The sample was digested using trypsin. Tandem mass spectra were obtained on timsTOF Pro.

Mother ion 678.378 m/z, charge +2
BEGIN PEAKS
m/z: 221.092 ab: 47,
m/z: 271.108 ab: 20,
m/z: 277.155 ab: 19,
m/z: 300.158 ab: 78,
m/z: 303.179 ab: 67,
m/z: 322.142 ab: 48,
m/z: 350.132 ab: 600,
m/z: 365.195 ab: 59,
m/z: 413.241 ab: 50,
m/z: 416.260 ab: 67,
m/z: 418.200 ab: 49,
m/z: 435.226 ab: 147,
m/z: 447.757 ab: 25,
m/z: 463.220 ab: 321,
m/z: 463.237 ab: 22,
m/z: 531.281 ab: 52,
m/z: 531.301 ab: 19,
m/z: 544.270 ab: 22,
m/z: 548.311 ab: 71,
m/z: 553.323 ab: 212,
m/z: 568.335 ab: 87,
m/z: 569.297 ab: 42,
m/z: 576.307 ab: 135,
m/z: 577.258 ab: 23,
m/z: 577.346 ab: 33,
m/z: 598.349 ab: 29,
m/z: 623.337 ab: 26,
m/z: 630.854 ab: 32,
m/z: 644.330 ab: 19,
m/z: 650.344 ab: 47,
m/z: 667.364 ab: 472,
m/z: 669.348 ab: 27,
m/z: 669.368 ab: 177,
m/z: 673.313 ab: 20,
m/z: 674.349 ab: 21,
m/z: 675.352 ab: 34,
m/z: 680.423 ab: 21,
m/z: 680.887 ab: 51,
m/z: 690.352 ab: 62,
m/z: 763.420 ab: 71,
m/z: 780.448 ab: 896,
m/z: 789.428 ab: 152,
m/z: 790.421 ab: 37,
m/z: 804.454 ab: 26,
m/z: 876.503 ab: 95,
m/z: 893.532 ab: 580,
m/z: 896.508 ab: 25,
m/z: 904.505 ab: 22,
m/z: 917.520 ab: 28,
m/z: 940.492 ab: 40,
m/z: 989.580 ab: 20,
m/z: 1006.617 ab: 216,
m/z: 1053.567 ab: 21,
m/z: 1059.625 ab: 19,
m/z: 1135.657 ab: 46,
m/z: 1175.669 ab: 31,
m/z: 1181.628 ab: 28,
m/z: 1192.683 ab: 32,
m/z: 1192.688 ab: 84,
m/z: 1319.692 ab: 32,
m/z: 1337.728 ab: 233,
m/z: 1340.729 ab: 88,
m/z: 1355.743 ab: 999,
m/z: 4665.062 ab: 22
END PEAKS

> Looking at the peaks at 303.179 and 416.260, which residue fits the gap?
The interval measures 113.081 and matches leucine or isoleucine (L/I), residue mass 113.084.

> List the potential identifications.
YGELIINHLQR [99%]

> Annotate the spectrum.
mz,ion
1355.743,prec
780.448,y6
350.132,b3
893.532,y7
667.364,y5
463.220,b4
1006.617,y8
553.323,y4
669.368,prec-H2O^2
435.226,a4
576.307,b5
876.503,y7-NH3
568.335,y9^2
300.158,int GEL
548.311,a5
763.420,y6-NH3
303.179,y2
416.260,y3
365.195,int INH
413.241,int GELI
322.142,a3
221.092,b2
650.344,y5-NH3
1135.657,y9
940.492,b8
1192.683,y10
1175.669,y10-NH3
1181.628,b10
1053.567,b9
989.580,y8-NH3

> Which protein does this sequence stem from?
Pre-rRNA-processing protein Ipi1 N-terminal domain-containing protein (IZO911_LOCUS11913, A0A813Z7G1, Adineta steineri), residues 690 to 700; number of other genes with the same peptide: 5.

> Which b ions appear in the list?
b2, b3, b4, b5, b8, b9 and b10.

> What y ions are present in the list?
y2, y3, y4, y5, y6, y7, y8, y9 and y10.